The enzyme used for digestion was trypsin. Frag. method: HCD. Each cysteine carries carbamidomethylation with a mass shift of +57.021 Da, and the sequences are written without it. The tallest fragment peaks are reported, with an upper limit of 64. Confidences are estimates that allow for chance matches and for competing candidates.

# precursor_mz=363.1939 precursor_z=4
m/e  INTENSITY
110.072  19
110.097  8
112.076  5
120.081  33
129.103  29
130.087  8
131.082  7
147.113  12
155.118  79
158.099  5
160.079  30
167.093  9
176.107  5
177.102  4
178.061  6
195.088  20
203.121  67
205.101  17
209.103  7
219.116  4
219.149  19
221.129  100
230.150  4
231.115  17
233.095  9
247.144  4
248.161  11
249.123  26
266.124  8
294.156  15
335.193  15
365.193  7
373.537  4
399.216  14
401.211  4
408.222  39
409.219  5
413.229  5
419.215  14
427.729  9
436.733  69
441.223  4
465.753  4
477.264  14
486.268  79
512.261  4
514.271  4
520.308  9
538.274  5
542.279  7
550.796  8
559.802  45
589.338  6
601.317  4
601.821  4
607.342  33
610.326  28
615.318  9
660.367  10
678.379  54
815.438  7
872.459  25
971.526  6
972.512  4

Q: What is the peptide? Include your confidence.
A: VMTFVGHASGKSTK [99%]

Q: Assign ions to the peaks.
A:
  147.113 y1
  248.161 y2
  335.193 y3
  520.308 y5
  607.342 y6
  203.121 y6(3+)
  678.379 y7
  815.438 y8
  408.222 y8(2+)
  872.459 y9
  436.733 y9(2+)
  971.526 y10
  486.268 y10(2+)
  559.802 y11(2+)
  373.537 y11(3+)
  610.326 y12(2+)
  231.115 b2
  129.103 y1-H2O
  130.087 y1-NH3
  230.150 y2-H2O
  660.367 y7-H2O
  399.216 y8-H2O(2+)
  427.729 y9-H2O(2+)
  477.264 y10-H2O(2+)
  550.796 y11-H2O(2+)
  601.317 y12-H2O(2+)
  167.093 internal GH-CO
  195.088 internal GH
  205.101 internal MT-CO
  209.103 internal HA
  219.149 internal FV-CO
  221.129 internal TF-CO
  233.095 internal MT
  247.144 internal FV
  249.123 internal TF
  266.124 internal GHA
  294.156 internal VGH
  365.193 internal VGHA
  441.223 internal FVGH
  110.072 immonium H
  120.081 immonium F
  601.821 y12-H2O(2+) iso1

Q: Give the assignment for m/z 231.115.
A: For m/z 231.115, the assignment is b2: the first 2 residues (VM), charge 1+.

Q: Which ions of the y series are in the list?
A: y1, y2, y3, y5, y6, y7, y8, y9, y10, y11 and y12.

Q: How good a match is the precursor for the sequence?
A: The expected m/z is 363.1934, making the error +1.3 ppm.

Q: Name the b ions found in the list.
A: b2.